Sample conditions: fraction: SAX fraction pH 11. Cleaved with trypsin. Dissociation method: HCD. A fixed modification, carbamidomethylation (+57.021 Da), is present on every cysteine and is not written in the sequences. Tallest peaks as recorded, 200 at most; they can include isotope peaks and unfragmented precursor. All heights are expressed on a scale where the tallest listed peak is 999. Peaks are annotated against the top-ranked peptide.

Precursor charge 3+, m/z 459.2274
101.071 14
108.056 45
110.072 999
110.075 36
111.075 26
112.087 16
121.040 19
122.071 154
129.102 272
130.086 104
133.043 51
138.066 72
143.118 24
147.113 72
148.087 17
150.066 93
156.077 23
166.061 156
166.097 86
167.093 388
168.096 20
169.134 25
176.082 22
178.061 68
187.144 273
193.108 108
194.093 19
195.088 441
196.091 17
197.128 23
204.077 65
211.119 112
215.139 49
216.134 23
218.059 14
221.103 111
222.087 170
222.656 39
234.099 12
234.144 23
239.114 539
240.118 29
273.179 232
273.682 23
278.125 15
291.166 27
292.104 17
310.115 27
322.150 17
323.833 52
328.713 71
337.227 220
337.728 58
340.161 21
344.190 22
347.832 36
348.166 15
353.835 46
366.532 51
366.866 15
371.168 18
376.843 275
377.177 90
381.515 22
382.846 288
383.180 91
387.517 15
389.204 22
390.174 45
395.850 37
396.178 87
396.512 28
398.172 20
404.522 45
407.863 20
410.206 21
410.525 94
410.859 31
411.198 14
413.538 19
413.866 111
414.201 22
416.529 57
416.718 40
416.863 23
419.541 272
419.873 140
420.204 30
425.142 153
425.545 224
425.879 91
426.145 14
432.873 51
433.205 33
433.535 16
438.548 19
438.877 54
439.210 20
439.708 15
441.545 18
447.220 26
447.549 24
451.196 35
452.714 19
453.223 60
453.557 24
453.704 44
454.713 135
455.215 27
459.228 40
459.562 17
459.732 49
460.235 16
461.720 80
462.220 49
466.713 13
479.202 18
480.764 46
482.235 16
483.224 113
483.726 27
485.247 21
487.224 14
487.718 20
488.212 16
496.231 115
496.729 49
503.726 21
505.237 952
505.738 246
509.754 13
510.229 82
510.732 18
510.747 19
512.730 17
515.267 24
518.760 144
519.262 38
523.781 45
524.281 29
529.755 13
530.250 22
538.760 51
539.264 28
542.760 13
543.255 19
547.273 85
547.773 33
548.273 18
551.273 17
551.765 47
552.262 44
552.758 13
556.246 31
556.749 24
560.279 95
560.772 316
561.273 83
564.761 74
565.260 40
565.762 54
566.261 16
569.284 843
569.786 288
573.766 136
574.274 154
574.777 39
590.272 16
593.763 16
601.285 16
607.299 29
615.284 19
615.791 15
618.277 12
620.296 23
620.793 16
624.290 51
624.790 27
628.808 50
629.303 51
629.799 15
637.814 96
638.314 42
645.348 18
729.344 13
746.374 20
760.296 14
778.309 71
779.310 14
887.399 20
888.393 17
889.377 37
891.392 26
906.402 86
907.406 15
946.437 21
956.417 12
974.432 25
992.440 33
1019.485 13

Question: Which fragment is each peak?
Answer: 147.113 -> y1, 234.144 -> y2, 291.166 -> y3, 451.196 -> y4, 607.299 -> y5, 518.760 -> y8++, 569.284 -> y9++, 637.814 -> y10++, 425.545 -> y10+++, 239.114 -> b2, 340.161 -> b3, 543.255 -> b8++, 615.284 -> b10++, 129.102 -> y1-H2O, 130.086 -> y1-NH3, 216.134 -> y2-H2O, 590.272 -> y5-NH3, 746.374 -> y6-NH3, 906.402 -> y7-NH3, 453.704 -> y7-NH3++, 1019.485 -> y8-NH3, 509.754 -> y8-H2O++, 560.279 -> y9-H2O++, 560.772 -> y9-NH3++, 628.808 -> y10-H2O++, 629.303 -> y10-NH3++, 221.103 -> b2-H2O, 322.150 -> b3-H2O, 211.119 -> a2, 453.223 -> prec-H2O+++, 459.228 -> prec+++, 110.072 -> immonium H, 112.087 -> immonium R-NH3, 133.043 -> immonium C(cam), 111.075 -> immonium H isotope, 240.118 -> b2 isotope, 425.879 -> y10+++ isotope, 453.557 -> prec-H2O+++ isotope, 459.562 -> prec+++ isotope, 519.262 -> y8++ isotope, 561.273 -> y9-NH3++ isotope, 569.786 -> y9++ isotope, 615.791 -> b10++ isotope, 629.799 -> y10-NH3++ isotope, 638.314 -> y10++ isotope, 907.406 -> y7-NH3 isotope

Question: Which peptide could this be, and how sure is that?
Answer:
  THTLCRRCGSK, probability 99%